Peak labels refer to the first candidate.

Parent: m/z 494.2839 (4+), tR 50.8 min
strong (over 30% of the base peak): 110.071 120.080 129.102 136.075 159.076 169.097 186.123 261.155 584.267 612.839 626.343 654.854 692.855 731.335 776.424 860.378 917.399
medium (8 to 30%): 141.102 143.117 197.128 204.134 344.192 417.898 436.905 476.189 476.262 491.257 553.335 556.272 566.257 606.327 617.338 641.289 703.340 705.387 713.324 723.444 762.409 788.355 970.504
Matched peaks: y5 (491.257), y7 +TL (705.387), y8 +A (776.424), y9 +H(+57.02) (970.504), y12++ +AIG (606.327), y13++ +P (654.854), y13+++ (436.905), b5 (553.335), y7-H2O++ (344.192), Imm-H (110.071)
Possible sequences:
1. VKVEPIPAIGH(+57.02)ATLGTASR | 0.25
Precursor neutral mass: 1973.106 Da

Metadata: In terms of species, the sample is from Homo sapiens. Experimental condition: material: immunoprecipitated FOXK2 protein; extract: FOXK2 immunoprecipitation, S-Trap digest. Proteolysis was carried out with trypsin. Instrument: Orbitrap Fusion Lumos; fragmentation: HCD.